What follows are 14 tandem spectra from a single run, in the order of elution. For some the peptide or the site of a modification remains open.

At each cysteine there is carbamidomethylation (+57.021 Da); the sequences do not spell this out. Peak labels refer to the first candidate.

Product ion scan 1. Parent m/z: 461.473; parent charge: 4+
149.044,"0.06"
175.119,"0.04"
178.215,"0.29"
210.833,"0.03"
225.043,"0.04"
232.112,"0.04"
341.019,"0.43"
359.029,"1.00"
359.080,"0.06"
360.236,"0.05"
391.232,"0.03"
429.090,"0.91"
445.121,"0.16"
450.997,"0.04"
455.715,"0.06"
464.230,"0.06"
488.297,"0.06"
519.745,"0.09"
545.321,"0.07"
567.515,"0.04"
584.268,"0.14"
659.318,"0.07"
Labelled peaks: [(175.119, "y1"), (545.321, "y3"), (659.318, "b5"), (455.715, "b7++"), (519.745, "b8++"), (584.268, "b9++")]
Likeliest peptide: RMEELHNQEMQK[GG]R (prob. 0.90)
Modifications: a diglycine remnant of ubiquitin on K12
Theoretical neutral mass: 1841.8625 Da
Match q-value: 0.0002

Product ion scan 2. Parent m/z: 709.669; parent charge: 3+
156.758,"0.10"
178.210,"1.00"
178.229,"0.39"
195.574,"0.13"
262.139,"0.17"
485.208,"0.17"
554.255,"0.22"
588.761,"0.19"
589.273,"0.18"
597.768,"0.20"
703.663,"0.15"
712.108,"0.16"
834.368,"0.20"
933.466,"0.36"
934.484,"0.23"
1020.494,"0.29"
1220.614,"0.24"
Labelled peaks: [(262.139, "y2"), (933.466, "y8"), (1020.494, "y9"), (1220.614, "y11"), (554.255, "b8++"), (597.768, "b9++"), (834.368, "b13++"), (588.761, "b9-H2O++"), (703.663, "p-H2O+++")]
Likeliest peptide: HCEHTK[GG]SLSPFNDVVDK (prob. 0.90)
Modifications: a diglycine remnant of ubiquitin on K6
Theoretical neutral mass: 2125.9851 Da
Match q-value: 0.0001

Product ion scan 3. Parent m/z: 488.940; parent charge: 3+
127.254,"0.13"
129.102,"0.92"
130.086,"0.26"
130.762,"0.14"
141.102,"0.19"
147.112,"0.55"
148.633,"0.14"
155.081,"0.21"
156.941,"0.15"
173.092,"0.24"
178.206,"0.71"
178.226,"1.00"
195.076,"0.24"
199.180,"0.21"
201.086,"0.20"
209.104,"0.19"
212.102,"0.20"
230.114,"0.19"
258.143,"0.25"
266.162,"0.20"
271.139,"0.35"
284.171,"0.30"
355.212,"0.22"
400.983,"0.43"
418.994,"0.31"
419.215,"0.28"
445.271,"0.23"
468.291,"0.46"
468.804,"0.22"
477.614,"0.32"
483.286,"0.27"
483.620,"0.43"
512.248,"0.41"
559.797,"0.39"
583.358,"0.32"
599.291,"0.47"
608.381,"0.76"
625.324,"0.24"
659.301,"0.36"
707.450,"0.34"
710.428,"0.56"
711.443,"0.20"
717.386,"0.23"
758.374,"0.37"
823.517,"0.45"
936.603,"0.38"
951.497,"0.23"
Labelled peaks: [(147.112, "y1"), (608.381, "y5"), (707.450, "y6"), (468.291, "y8++"), (659.301, "b5"), (758.374, "b6"), (129.102, "y1-H2O"), (130.086, "y1-NH3"), (512.248, "b4-H2O")]
Likeliest peptide: SK[GG]AEEVVSFVKK (prob. 0.90)
Modifications: a diglycine remnant of ubiquitin on K2
Theoretical neutral mass: 1463.7984 Da
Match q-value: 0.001

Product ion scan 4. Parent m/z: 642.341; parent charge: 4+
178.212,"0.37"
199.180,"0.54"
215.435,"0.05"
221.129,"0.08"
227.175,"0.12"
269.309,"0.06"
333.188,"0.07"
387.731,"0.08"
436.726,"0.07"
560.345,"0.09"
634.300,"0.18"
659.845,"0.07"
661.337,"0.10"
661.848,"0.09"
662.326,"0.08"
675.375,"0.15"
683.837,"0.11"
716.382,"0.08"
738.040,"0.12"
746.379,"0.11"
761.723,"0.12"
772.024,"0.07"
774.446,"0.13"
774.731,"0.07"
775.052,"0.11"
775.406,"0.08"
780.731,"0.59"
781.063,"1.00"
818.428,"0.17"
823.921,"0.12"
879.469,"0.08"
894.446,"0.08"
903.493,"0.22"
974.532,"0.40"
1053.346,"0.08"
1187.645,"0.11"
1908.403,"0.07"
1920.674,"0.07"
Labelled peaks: [(333.188, "y3"), (560.345, "y5"), (675.375, "y6"), (774.446, "y7"), (387.731, "y7++"), (903.493, "y8"), (974.532, "y9"), (1187.645, "y11"), (659.845, "y12++"), (823.921, "y15++"), (738.040, "y19+++"), (761.723, "y20+++"), (780.731, "y21+++"), (818.428, "y22+++"), (227.175, "b2"), (199.180, "a2"), (781.063, "y21+++ isotope")]
Likeliest peptide: IIGAK[GG]DHASIQMNVAEVDKVTGR (prob. 0.99)
Modifications: a diglycine remnant of ubiquitin on K5
Theoretical neutral mass: 2565.3333 Da
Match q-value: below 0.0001

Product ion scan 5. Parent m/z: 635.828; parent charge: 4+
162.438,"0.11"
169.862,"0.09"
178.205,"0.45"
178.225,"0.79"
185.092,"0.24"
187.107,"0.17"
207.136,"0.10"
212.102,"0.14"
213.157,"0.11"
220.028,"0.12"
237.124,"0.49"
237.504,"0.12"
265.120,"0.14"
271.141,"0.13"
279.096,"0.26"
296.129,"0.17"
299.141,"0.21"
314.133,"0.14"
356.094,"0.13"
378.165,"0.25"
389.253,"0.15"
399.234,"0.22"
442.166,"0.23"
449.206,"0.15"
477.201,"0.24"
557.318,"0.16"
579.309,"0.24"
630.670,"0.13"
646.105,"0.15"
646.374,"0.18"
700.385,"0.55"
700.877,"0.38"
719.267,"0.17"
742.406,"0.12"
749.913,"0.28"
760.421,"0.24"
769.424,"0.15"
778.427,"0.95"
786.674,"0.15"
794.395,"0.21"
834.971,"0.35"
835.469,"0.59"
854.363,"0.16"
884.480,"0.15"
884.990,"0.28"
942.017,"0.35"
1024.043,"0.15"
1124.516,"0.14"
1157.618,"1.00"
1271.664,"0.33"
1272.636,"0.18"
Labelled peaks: [(389.253, "y2"), (760.421, "y5"), (1271.664, "y10"), (700.385, "y11++"), (749.913, "y12++"), (778.427, "y13++"), (834.971, "y14++"), (942.017, "y16++"), (742.406, "y5-H2O"), (769.424, "y13-H2O++"), (314.133, "b3-H2O"), (477.201, "b4-H2O"), (854.363, "b7-H2O"), (378.165, "int. YDV"), (442.166, "int. YYD"), (835.469, "y14++ isotope")]
Likeliest peptide: ETTYYDVLGVKPNATQEELK[GG]K (prob. 0.35) / ETTYYDVLGVK[GG]PNATQEELKK (prob. 0.30) / ETTYYDVLGVKPNATQEELKK[GG] (prob. 0.20)
Same sequence; the site is what is uncertain.

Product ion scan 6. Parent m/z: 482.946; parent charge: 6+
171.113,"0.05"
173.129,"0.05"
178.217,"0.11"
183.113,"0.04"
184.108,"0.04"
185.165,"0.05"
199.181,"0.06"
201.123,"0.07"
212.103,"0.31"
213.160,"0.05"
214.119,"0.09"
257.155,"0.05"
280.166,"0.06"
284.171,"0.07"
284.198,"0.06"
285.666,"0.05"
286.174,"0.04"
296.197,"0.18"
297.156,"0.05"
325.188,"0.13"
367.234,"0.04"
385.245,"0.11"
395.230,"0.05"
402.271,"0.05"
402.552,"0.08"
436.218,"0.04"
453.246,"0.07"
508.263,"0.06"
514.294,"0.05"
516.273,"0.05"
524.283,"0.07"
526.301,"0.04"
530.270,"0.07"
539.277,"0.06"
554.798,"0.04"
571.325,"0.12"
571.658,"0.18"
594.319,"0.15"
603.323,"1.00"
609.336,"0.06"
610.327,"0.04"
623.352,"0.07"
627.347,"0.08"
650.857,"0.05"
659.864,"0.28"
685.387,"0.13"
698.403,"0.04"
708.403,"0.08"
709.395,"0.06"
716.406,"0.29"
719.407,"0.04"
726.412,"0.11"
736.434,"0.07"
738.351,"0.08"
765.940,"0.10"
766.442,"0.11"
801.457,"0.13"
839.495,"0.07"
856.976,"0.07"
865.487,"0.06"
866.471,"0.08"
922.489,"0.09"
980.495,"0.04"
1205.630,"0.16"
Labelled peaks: [(284.171, "y2"), (508.263, "y4"), (738.351, "y6"), (980.495, "y7"), (554.798, "y8++"), (1205.630, "y9"), (603.323, "y9++"), (402.552, "y9+++"), (659.864, "y10++"), (716.406, "y11++"), (765.940, "y12++"), (801.457, "y13++"), (865.487, "y14++"), (685.387, "y17+++"), (201.123, "b2"), (385.245, "b4"), (627.347, "b7"), (726.412, "b8"), (839.495, "b9"), (594.319, "y9-H2O++"), (650.857, "y10-H2O++"), (856.976, "y14-NH3++"), (183.113, "b2-H2O"), (296.197, "b3-H2O"), (367.234, "b4-H2O"), (609.336, "b7-H2O"), (708.403, "b8-H2O"), (709.395, "b8-NH3"), (173.129, "a2"), (171.113, "int. AV"), (184.108, "int. PN-CO"), (185.165, "int. VL-CO"), (212.103, "int. PN"), (213.160, "int. VL"), (214.119, "int. GGV"), (284.198, "int. AVL"), (286.174, "int. TIA"), (325.188, "int. LPN"), (453.246, "int. PNIQ"), (524.283, "int. PNIQA"), (623.352, "int. PNIQAV"), (766.442, "y12++ isotope")]
Likeliest peptide: VTIAQGGVLPNIQAVLLPKK[GG]TESHHK (prob. 0.80) / VTIAQGGVLPNIQAVLLPK[GG]KTESHHK (prob. 0.20)
Same sequence; the site is what is uncertain.

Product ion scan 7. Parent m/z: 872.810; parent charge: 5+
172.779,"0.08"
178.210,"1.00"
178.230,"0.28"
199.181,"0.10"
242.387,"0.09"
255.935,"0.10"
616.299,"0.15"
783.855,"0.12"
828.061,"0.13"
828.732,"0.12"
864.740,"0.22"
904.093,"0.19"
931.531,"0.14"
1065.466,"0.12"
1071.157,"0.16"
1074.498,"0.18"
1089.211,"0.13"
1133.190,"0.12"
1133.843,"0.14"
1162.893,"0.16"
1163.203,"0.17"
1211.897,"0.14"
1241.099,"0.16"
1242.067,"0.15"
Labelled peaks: [(1074.498, "y17++"), (1241.099, "y20++"), (904.093, "y22+++"), (1071.157, "y27+++"), (1133.190, "y29+++"), (616.299, "b6")]
Likeliest peptide: NTDSVVIFSGEGSDELTQGYIYFHKAPSPEK[GG]AEEESER (prob. 0.35) / NTDSVVIFSGEGSDELTQGYIYFHK[GG]APSPEKAEEESER (prob. 0.25) / another sequence or form (prob. 0.40)
Same sequence; the site is what is uncertain.

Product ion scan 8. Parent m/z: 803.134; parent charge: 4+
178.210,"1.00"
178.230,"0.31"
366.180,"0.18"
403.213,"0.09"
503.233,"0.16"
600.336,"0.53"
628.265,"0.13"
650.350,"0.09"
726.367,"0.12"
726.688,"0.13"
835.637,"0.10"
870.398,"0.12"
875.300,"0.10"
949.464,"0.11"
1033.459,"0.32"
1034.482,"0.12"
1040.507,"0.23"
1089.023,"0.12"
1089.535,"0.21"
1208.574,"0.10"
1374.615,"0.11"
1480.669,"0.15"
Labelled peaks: [(600.336, "y6"), (949.464, "y9"), (1040.507, "y19++"), (1089.023, "y20++"), (726.367, "y20+++"), (366.180, "b3"), (628.265, "b5"), (870.398, "b6"), (1033.459, "b7")]
Likeliest peptide: DLHMMK[GG]YPPSATTLHFEFYADPGAEVK (prob. 0.90)
Modifications: a diglycine remnant of ubiquitin on K6
Theoretical neutral mass: 3208.4998 Da
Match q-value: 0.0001

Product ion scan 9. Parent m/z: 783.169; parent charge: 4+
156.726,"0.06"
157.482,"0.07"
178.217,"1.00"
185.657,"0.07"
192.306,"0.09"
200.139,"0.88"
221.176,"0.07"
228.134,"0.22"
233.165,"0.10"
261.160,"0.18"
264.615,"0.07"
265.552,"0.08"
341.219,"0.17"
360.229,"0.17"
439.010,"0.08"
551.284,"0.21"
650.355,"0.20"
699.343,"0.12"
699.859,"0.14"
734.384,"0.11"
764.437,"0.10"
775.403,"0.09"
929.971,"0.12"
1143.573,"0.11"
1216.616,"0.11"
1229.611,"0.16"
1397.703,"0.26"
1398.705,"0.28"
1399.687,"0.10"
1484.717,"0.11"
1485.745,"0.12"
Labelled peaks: [(551.284, "y5"), (650.355, "y6"), (1229.611, "y11"), (1397.703, "y13"), (699.343, "y13++"), (1484.717, "y14"), (228.134, "b2"), (341.219, "b3"), (200.139, "a2"), (233.165, "int. LF-CO"), (261.160, "int. LF"), (360.229, "int. LFV"), (1398.705, "y13 isotope")]
Likeliest peptide: NILFVITKPDVYK[GG]SPASDTYIVFGEAK (prob. 0.55) / NILFVITK[GG]PDVYKSPASDTYIVFGEAK (prob. 0.35)
Same sequence; the site is what is uncertain.

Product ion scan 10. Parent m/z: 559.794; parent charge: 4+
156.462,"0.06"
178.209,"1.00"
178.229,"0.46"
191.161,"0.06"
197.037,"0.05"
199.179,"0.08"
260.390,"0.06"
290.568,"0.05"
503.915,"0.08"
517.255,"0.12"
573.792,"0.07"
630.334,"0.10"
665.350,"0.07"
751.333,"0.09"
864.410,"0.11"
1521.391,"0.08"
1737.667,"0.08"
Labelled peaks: [(517.255, "y8++"), (573.792, "y9++"), (630.334, "y10++"), (751.333, "b5"), (864.410, "b6")]
Likeliest peptide: YK[GG]ETDLLILFKDDYFAK (prob. 0.90)
Modifications: a diglycine remnant of ubiquitin on K2
Theoretical neutral mass: 2235.1463 Da
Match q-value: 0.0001

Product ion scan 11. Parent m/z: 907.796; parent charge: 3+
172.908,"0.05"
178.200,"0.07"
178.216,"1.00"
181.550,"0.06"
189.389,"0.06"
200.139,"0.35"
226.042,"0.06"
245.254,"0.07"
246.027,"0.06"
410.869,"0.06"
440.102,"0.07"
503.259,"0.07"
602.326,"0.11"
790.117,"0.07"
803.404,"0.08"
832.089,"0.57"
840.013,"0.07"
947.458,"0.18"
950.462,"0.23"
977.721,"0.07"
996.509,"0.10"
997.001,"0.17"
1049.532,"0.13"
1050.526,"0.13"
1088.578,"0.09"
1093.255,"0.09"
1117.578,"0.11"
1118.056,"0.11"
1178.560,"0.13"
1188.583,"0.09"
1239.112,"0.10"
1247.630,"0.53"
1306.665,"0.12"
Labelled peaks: [(803.404, "y7"), (950.462, "y8"), (1049.532, "y9"), (1178.560, "y10"), (1306.665, "y11"), (996.509, "y17++"), (1117.578, "y18++"), (1247.630, "y20++"), (832.089, "y20+++"), (1239.112, "y20-NH3++"), (200.139, "a2")]
Likeliest peptide: NLPYK[GG]VTQDELKEVFEDAAEIR (prob. 0.85) / another sequence or form (prob. 0.15)
Modifications: a diglycine remnant of ubiquitin on K5
Theoretical neutral mass: 2720.3657 Da
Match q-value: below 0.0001

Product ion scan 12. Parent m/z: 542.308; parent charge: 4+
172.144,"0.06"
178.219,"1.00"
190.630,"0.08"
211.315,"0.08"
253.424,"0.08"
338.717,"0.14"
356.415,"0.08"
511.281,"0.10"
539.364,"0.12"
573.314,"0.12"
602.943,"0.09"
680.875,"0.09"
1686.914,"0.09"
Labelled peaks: [(511.281, "y4"), (573.314, "y10++"), (539.364, "b5"), (338.717, "b6++")]
Likeliest peptide: RVGLIHMLTHLAEALHQAR (prob. 0.60) / another sequence or form (prob. 0.40)

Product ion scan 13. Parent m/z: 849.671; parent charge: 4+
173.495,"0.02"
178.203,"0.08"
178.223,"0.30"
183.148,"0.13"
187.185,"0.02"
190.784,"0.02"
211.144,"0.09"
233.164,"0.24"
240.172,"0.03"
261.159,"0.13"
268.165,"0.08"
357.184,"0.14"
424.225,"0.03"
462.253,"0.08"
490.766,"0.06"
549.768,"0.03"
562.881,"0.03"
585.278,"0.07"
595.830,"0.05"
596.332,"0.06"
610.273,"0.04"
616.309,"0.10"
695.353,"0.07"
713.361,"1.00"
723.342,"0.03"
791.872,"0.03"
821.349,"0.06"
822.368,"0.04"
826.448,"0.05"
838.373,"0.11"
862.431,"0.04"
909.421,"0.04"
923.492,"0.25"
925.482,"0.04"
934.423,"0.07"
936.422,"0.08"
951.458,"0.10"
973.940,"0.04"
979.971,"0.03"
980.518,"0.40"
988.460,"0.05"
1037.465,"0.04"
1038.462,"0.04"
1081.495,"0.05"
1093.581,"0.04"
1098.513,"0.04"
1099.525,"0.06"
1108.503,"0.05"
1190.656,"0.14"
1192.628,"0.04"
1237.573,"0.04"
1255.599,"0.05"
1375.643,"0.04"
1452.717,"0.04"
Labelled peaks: [(616.309, "y5"), (713.361, "y6"), (357.184, "y6++"), (826.448, "y7"), (923.492, "y8"), (462.253, "y8++"), (980.518, "y9"), (490.766, "y9++"), (1190.656, "y11"), (595.830, "y11++"), (261.159, "b2"), (424.225, "b3"), (723.342, "b6"), (838.373, "b7"), (951.458, "b8"), (1098.513, "b9"), (695.353, "y6-H2O"), (821.349, "b7-NH3"), (934.423, "b8-NH3"), (1081.495, "b9-NH3"), (233.164, "a2"), (183.148, "int. PL-CO"), (211.144, "int. PL"), (268.165, "int. PLG"), (596.332, "y11++ isotope"), (1099.525, "b9 isotope")]
Likeliest peptide: FIYGNQDLFATSQSK[GG]EFDPLGPLPPGWEK (prob. 0.90)
Modifications: a diglycine remnant of ubiquitin on K15
Theoretical neutral mass: 3394.6510 Da
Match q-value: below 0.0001

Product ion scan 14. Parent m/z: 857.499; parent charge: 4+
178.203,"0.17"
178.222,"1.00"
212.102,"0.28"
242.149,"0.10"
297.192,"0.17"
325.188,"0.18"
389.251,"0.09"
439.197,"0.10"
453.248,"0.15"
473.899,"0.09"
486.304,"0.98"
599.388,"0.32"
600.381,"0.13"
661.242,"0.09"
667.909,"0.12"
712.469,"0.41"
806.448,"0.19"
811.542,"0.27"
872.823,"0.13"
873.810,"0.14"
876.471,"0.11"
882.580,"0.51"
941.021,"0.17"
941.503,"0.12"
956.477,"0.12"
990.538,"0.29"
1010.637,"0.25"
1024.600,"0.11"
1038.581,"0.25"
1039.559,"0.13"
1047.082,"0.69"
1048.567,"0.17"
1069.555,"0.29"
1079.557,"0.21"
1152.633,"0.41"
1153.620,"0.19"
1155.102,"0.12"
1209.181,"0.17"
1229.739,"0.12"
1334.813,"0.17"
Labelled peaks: [(389.251, "y2"), (486.304, "y3"), (599.388, "y4"), (712.469, "y5"), (811.542, "y6"), (882.580, "y7"), (1010.637, "y8"), (1334.813, "y11"), (667.909, "y11++"), (956.477, "b8"), (1069.555, "b9"), (941.021, "b18++"), (990.538, "b19++"), (1047.082, "b20++"), (1152.633, "b22++"), (1209.181, "b23++"), (806.448, "b23+++"), (872.823, "b25+++"), (1038.581, "b20-NH3++"), (212.102, "int. PN"), (242.149, "int. IQ"), (325.188, "int. LPN"), (453.248, "int. PNIQ")]
Likeliest peptide: NDEELNKLLGKVTIAQGGVLPNIQAVLLPK[GG]K (prob. 0.85) / another sequence or form (prob. 0.15)
Modifications: a diglycine remnant of ubiquitin on K30
Theoretical neutral mass: 3425.9610 Da
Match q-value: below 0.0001

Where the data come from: Source organism: Homo sapiens. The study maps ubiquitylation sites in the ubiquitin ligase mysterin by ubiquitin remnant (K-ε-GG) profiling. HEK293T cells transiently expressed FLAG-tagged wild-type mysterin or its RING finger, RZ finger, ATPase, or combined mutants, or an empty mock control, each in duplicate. Recorded for this sample: strain: HEK293T; material: cells; genotype: mysterin RING finger and RZ finger mutant (H4014N/H4509A) overexpression; extract: K-ε-GG ubiquitin remnant peptide enrichment. Digest: trypsin. For these measurements the instrument was Orbitrap Fusion Lumos and fragmentation was done by HCD.